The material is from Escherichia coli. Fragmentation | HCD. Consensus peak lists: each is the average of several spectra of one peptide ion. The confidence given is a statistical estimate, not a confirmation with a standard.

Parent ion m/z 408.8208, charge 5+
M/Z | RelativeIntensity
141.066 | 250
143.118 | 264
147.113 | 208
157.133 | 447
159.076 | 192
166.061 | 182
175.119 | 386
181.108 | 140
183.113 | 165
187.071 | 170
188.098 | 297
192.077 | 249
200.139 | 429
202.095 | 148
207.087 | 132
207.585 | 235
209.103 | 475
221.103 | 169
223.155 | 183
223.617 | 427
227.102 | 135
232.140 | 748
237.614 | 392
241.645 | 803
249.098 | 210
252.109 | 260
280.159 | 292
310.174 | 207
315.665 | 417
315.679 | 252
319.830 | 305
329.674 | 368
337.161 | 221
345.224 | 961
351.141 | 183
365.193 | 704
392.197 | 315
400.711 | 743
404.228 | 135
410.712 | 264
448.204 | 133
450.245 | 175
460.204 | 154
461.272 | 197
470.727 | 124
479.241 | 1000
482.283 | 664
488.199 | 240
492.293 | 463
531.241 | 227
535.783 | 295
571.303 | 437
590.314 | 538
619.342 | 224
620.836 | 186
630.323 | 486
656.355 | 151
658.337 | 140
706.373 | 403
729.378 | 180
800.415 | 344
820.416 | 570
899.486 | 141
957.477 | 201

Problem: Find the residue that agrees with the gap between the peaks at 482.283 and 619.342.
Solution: The two peaks differ by 137.059; this matches histidine (H), residue mass 137.059.

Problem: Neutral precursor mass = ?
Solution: M = (m/z − 1.00728) × 5 = 2039.068 Da.

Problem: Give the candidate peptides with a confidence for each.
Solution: AHQHGI[Methyl]AAVALHNSHHIGR
Conf.: 0.99
Could also be: none found

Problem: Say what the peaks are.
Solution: y8++ 479.241, y3 345.224, y4++ 241.645, y2 232.140, b8++ 400.711, b7++ 365.193, y4 482.283, y7 820.416, b2 209.103, y10++ 571.303, y6 706.373, b4++ 237.614, y1 175.119, b6++ 329.674, b8 800.415, b8-NH3++ 392.197, y8+++ 319.830, y9++ 535.783, y7++ 410.712, internal HN 252.109, b5 531.241, y5 619.342, b3 337.161, y5++ 310.174, y8 957.477, y11++ 620.836, b7 729.378, b9++ 450.245, internal HQHG 460.204, y12++ 656.355, b9 899.486, a2 181.108, b6 658.337, y8-NH3++ 470.727